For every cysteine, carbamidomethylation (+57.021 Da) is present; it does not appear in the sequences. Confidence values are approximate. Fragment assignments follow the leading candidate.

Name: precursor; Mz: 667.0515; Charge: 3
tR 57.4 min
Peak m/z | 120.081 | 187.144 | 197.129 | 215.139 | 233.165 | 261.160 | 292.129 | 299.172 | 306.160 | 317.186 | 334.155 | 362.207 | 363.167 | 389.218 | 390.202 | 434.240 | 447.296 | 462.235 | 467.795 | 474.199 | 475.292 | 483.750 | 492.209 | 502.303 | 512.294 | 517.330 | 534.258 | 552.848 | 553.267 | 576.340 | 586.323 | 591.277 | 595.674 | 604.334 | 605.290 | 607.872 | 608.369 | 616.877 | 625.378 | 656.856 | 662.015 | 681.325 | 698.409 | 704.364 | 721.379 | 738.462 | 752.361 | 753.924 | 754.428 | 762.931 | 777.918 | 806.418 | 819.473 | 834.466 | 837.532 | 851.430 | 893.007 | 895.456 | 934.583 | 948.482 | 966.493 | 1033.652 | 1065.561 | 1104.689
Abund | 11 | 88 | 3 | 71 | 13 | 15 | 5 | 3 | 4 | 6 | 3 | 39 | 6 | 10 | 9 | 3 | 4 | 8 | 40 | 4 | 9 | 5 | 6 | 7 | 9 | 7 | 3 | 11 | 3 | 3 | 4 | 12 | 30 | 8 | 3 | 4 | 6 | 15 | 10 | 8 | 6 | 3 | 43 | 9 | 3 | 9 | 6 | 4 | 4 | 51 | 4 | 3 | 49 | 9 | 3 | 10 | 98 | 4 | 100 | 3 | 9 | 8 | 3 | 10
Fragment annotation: 120.081 imm. F; 187.144 a2; 197.129 b2-H2O; 215.139 b2; 233.165 int LF-CO; 261.160 int LF; 292.129 int YQ; 299.172 int QAV; 362.207 b3; 363.167 int YQA; 390.202 int FLE; 447.296 a4; 462.235 int YQAV; 467.795 y8^2+; 475.292 b4; 492.209 int EYQA; 512.294 y4; 517.330 y9^2+; 534.258 int LEYQ; 552.848 y10^2+; 553.267 int FLEY; 576.340 a5; 586.323 b5-H2O; 595.674 y15^3+; 604.334 b5; 607.872 y11-H2O^2+; 608.369 y11-NH3^2+; 616.877 y11^2+; 625.378 y5; 698.409 y12^2+; 738.462 y6; 753.924 y13-H2O^2+; 754.428 y13-H2O^2+ isotope; 762.931 y13^2+; 819.473 y14^2+; 837.532 y7; 893.007 y15^2+; 895.456 b7; 934.583 y8; 948.482 b8-H2O; 966.493 b8; 1033.652 y9; 1065.561 b9; 1104.689 y10
Match: TLFLEYQAVPVILSHLR
Match confidence: 0.99
Mods: none
Chemical formula: C95H151N23O24
Theoretical neutral mass: 1998.1302 Da

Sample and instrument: Sample conditions: run type: standard. Note that fragmentation was by HCD. Source: synthetic peptides.